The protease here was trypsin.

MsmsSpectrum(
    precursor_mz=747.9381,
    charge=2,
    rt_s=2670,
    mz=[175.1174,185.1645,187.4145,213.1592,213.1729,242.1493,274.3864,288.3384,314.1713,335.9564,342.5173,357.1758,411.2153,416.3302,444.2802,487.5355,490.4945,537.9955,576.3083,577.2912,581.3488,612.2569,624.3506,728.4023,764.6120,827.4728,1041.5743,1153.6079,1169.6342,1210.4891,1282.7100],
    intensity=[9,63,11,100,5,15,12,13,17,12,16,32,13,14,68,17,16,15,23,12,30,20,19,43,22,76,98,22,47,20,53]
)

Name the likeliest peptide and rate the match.
VLLQDVVFHPSLK
Estimated probability: 0.99
Alternatives: n/a

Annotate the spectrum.
m/z 444.28: y4
m/z 581.35: y5
m/z 728.40: y6
m/z 827.47: y7
m/z 1041.57: y9
m/z 1169.63: y10
m/z 1282.71: y11
m/z 213.16: b2
m/z 576.31: y10-H2O 2+
m/z 185.16: a2
m/z 242.15: internal-LQ
m/z 314.17: internal-DVV
m/z 357.18: internal-LQD

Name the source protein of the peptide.
Ribosomal protein L25/Gln-tRNA synthetase, anti-codon-binding domain-containing protein (MUD21.12, Q9FKZ4), residues 210 to 222 (shared; other genes: 1).